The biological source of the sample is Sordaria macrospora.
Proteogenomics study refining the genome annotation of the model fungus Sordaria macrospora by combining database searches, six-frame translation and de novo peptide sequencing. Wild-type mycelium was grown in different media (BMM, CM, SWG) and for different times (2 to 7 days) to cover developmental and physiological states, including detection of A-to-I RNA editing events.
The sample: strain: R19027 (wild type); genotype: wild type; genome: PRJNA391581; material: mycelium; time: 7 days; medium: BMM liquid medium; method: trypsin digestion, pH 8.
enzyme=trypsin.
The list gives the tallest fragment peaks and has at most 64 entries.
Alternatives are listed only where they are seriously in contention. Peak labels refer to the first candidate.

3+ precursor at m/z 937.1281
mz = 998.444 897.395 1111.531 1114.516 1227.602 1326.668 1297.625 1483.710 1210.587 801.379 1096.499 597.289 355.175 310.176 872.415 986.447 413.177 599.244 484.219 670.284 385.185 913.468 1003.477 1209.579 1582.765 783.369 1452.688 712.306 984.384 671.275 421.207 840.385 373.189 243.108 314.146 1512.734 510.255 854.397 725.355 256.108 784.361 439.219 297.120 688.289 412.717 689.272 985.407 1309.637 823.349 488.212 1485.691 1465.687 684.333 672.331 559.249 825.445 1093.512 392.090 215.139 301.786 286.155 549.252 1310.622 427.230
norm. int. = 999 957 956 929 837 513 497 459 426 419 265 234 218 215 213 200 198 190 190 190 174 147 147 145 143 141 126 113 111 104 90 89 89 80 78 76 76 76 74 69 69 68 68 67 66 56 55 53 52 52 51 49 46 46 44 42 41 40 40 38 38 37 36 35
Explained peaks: y2+ +YK (310.18), y3+ +E (439.22), y4+ +A (510.26), y5+ +S (597.29), y8+ +GQD (897.40), y9+ +T (998.44), y10+ +I (1111.53), y11+ +V (1210.59), y12+ +S (1297.63), y13+ +W (1483.71), y14+ +V (1582.77), b7+ (688.29), b8+ +I (801.38), b9+ +A (872.42), b10+ +N (986.45), b11+ +Q (1114.52), b12+ +L (1227.60), b13+ +V (1326.67), b14+ +W (1512.73), y3-H2O+ (421.21), y7-NH3+ (823.35), y10-H2O+ (1093.51), y13-H2O+ (1465.69), b4-H2O+ (413.18), b5-H2O+ (484.22), b6-H2O+ (599.24), b7-H2O+ (670.28), b8-H2O+ (783.37), b9-H2O+ (854.40), b11-H2O+ (1096.50), b12-H2O+ (1209.58), b13-NH3+ (1309.64), int(IT) (215.14), int(NQ) (243.11), int(VW) (286.16), int(ANQ) (314.15), int(VWS-H2O) (355.18), int(VWS) (373.19), int(IANQ) (427.23), int(PGFAD) (488.21), int(PGFADA) (559.25)
Proposed sequence: EPGFADAIANQLVWSVITGQDSAEYK
Conf.: 0.99
Other possibilities: none in contention
Elemental formula: C126H189N31O42; Mass error: +0.7 ppm; Protein: Coatomer subunit epsilon (SMACR_02690, A0A8S9A5W7); Protein positions: 235-260; Organism: Sordaria macrospora; Observed mass: 2808.362 Da; Order taken from the database: E1-A7, G19-D21, Y25-K26